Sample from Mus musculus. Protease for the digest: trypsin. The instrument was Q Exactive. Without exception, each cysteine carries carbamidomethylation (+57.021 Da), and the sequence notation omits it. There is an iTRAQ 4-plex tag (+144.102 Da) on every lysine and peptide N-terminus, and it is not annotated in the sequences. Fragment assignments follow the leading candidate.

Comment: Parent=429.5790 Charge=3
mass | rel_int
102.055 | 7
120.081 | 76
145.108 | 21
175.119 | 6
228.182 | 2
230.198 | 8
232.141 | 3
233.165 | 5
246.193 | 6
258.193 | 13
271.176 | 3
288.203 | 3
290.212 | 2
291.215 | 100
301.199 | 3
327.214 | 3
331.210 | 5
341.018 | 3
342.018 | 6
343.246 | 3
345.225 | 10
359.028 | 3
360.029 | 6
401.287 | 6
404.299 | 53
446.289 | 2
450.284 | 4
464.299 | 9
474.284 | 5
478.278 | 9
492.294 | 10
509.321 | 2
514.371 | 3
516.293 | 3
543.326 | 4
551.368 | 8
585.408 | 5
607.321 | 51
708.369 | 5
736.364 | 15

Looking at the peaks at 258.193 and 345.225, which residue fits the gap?
A difference of 87.032 is observed; it matches serine (S), residue mass 87.032.

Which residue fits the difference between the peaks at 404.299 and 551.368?
The separation is 147.069, consistent with phenylalanine (F) at residue mass 147.068.

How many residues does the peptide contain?
Length: 8 residues.

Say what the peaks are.
291.215 [y1+], 404.299 [y2+], 551.368 [y3+], 258.193 [b1+], 345.225 [b2+], 492.294 [b3+], 607.321 [b4+], 736.364 [b5+], 327.214 [b2-H2O+], 474.284 [b3-H2O+], 230.198 [a1+], 464.299 [a3+], 708.369 [a5+], 102.055 [imm(E)], 120.081 [imm(F)], 145.108 [whole tag]

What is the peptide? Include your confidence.
ISFDEFIK
Confidence in the match: high

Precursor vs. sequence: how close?
Against the calculated m/z of 429.5793, the error is -0.8 ppm.